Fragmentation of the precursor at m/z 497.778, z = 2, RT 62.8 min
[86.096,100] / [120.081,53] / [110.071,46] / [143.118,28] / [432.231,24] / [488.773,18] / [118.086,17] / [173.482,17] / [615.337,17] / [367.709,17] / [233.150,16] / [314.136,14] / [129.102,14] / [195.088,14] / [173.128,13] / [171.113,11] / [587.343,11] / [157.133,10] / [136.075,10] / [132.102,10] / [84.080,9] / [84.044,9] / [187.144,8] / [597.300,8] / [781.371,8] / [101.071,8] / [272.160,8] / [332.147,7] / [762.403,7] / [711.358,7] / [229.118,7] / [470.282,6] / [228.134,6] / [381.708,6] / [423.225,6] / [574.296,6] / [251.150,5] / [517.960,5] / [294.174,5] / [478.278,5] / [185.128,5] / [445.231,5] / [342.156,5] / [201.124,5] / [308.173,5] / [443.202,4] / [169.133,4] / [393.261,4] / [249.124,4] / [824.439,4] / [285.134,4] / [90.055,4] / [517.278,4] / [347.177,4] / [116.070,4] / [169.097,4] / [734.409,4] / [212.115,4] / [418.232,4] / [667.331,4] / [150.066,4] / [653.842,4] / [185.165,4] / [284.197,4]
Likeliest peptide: GLLHGHFTL
Conf.: confident, 99%
Chemical formula: C47H71N13O11; Theoretical neutral mass: 993.5396 Da; Protein: Elongator complex protein 1 (ELP1, O95163); Species: Homo sapiens; Precursor neutral mass: 993.541 Da; Order not shown by the fragments: G1-L2
Assigned peaks:
86.096  Imm-L/I
110.071  Imm-H
120.081  Imm-F
132.102  y1
143.118  a2
171.113  b2
195.088  int HG
233.150  y2
249.124  int FT
251.150  int LH
284.197  b3
285.134  int HF
308.173  b6^2+
332.147  int HGH
342.156  int GHF
347.177  y6-H2O^2+
381.708  b7^2+
423.225  b8-H2O^2+
432.231  b8^2+
443.202  int GHFT
445.231  int LHGH
478.278  b5
488.773  precursor-H2O^2+
517.278  y4
574.296  y5
587.343  a6
615.337  b6
711.358  y6
734.409  a7
762.403  b7
824.439  y7

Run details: The sample was taken from Homo sapiens. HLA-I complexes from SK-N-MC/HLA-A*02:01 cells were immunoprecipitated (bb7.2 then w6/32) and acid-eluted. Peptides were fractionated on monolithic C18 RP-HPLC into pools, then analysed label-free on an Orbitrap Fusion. Conditions of this sample: run type: fraction series; strain: SK-N-MC expressing HLA-A*02:01; material: cells; health: Ewing sarcoma; treatment: interferon gamma; dose: 100 IU/mL; time: 24 h; extract: HLA class I peptides (bb7.2 immunoprecipitation); fraction: 5. No protease digestion was performed before the peptides were measured. Spectra from Orbitrap Fusion, fragmentation method HCD.